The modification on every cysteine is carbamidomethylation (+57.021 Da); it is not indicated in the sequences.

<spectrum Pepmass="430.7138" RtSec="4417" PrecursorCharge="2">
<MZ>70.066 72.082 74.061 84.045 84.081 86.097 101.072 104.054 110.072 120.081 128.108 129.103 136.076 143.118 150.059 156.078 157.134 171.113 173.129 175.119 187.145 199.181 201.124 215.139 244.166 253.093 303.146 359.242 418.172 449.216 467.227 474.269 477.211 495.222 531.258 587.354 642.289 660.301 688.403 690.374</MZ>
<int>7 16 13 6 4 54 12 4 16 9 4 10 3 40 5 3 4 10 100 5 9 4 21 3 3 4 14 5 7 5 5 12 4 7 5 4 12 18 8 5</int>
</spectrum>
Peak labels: 303.146 -> y2 | 418.172 -> y3 | 531.258 -> y4 | 660.301 -> y5 | 201.124 -> b2 | 642.289 -> y5-H2O | 74.061 -> a1 | 173.129 -> a2 | 253.093 -> int(DH) | 495.222 -> int(ELDH) | 72.082 -> Imm-V | 84.045 -> Imm-E-H2O | 86.097 -> Imm-L/I | 110.072 -> Imm-H | 120.081 -> Imm-F
Call: TVELDHF (0.95)
Calculated mass: 859.4076 Da | Mass error: +6.3 ppm | Explained intensity: 63% | Precursor neutral mass: 859.413 Da | Termini: one end was not made by the enzyme

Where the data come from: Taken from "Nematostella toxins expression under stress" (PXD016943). Material from Nematostella vectensis was analysed. The sample: material: whole polyps (3 females pooled); strain: North Carolina population; treatment: control (20 °C, normal conditions). The digesting enzyme was trypsin. Instrument used: Q Exactive. Fragmentation used: HCD.